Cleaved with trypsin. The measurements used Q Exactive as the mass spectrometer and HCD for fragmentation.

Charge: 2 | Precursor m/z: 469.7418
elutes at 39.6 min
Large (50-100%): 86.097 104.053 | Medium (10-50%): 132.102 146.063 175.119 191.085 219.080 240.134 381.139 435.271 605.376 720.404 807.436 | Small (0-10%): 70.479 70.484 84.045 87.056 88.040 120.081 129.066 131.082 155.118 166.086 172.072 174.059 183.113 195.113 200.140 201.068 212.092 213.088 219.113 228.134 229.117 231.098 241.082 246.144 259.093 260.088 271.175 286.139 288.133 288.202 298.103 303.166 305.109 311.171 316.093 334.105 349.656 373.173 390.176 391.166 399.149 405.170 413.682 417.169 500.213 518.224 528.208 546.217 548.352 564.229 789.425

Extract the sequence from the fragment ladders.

Neutral precursor mass: 937.469 Da, from m/z 469.7418 at charge 2+.

y series, reading in from the C-terminus, initial value water plus a proton (19.018):
y1 175.119: +156.101 = R
y2 288.202: +113.083 = L/I
y3 435.271: +147.069 = F
y4 548.352: +113.081 = L/I
y5 605.376: +57.024 = G
y6 720.404: +115.028 = D
y7 807.436: +87.032 = S
MH+ - last y ion: 131.04 = M

b ions: N-terminus first, starting mass one proton (1.007):
b2 219.080: +218.073 = a gap that may be A + M(+15.99), or M + S (this step gives no order)
b3 334.105: +115.025 = D

The peptide assignment is MSDGLFLR, for which the calculated mass is 937.469 Da. The steps do not tell L from I, so the letters chosen there are not shown by the ladders.

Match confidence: high
Identified fragments:
* 175.119 = y(1)
* 288.202 = y(2)
* 435.271 = y(3)
* 548.352 = y(4)
* 605.376 = y(5)
* 720.404 = y(6)
* 807.436 = y(7)
* 219.080 = b(2)
* 334.105 = b(3)
* 271.175 = y(2)-NH3
* 789.425 = y(7)-H2O
* 201.068 = b(2)-H2O
* 316.093 = b(3)-H2O
* 191.085 = a(2)
* 260.088 = internal-SDG
* 286.139 = internal-DGL
* 373.173 = internal-SDGL
* 86.097 = imm L/I
* 88.040 = imm D
* 104.053 = imm M
* 120.081 = imm F